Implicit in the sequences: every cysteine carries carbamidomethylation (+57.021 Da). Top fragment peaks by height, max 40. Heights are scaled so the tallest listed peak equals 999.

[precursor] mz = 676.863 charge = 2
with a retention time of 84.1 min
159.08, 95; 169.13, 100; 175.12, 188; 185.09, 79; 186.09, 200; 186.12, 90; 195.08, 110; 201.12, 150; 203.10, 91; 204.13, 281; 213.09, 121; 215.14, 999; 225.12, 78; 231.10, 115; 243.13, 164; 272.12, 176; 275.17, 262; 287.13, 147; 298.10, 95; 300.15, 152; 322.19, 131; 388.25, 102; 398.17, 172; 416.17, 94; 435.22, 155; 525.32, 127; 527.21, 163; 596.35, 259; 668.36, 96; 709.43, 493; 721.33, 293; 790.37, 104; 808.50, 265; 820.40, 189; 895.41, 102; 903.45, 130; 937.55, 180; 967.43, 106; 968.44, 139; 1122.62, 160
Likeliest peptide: ETGQEVLAHIAGK
Posterior probability: 99%
Formula: C58H97N17O20
Theoretical neutral mass: 1351.7096 Da
Bond coverage: 9 of 12
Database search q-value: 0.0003
Observed mass: 1351.711 Da
Annotated peaks:
| m/z | ion |
|---|---|
| 204.13 | y2 +GK |
| 275.17 | y3 +A |
| 388.25 | y4 +I |
| 525.32 | y5 +H |
| 596.35 | y6 +A |
| 709.43 | y7 +L |
| 808.50 | y8 +V |
| 937.55 | y9 +E |
| 1122.62 | y11 +GQ |
| 231.10 | b2 +ET |
| 416.17 | b4 +GQ |
| 186.12 | y2-H2O |
| 213.09 | b2-H2O |
| 398.17 | b4-H2O |
| 527.21 | b5-H2O |
| 203.10 | a2 |
| 668.36 | precursor-NH3²⁺ |
| 159.08 | int TG |
| 186.09 | int GQ |
| 287.13 | int TGQ |
| 322.19 | int LAH |

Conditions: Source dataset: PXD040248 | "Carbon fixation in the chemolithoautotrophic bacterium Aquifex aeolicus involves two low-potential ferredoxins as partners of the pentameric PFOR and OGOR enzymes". Species sampled: Aquifex aeolicus. The protease used was trypsin. Note that the data were acquired on Q Exactive with HCD fragmentation.